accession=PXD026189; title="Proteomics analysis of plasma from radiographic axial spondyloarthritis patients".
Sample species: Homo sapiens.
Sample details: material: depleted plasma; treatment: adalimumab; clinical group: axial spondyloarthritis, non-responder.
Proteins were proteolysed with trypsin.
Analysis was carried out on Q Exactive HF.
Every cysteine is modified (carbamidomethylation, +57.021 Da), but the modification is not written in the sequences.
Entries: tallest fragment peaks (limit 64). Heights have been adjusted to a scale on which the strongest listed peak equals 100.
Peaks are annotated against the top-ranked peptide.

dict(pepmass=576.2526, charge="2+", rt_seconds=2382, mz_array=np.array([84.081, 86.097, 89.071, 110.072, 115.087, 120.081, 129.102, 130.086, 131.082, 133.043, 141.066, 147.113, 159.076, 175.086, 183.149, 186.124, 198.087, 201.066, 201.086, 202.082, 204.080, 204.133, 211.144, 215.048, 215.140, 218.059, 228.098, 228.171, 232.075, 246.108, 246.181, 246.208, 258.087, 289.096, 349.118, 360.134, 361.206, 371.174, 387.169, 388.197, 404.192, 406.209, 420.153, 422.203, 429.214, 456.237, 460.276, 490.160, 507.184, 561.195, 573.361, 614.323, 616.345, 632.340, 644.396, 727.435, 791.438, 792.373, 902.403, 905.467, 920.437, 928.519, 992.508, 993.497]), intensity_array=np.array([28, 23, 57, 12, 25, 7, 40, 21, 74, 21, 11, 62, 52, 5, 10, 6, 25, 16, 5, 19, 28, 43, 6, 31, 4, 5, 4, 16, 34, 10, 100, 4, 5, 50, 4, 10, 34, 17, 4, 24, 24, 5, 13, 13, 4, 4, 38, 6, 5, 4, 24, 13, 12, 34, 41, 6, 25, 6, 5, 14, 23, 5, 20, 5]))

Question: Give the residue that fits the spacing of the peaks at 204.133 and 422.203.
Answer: Spacing 218.070 -> tryptophan (W) with dioxidation, residue mass 218.069.

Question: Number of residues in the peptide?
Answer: Its length is 10 residues.

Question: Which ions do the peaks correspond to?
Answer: 84.081 immonium K-NH3 | 86.097 immonium L/I | 129.102 y1-H2O+ | 130.086 y1-NH3+ | 133.043 immonium C(cam) | 147.113 y1+ | 186.124 y2-H2O+ | 204.080 a2+ | 204.133 y2+ | 232.075 b2+ | 289.096 b3+ | 360.134 b4+ | 371.174 int. CPL | 404.192 y3-H2O+ | 422.203 y3+ | 429.214 int. PLW(diox) | 632.340 y5+ | 792.373 y6+ | 920.437 y8+

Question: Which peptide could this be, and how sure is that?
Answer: ACGACPLW(diox)GK (confidence 90%)

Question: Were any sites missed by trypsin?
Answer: None were missed.

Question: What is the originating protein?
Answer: Complement component C7 (C7, P10643), residues 772 to 781.

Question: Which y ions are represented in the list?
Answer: y1, y2, y3, y5, y6 and y8.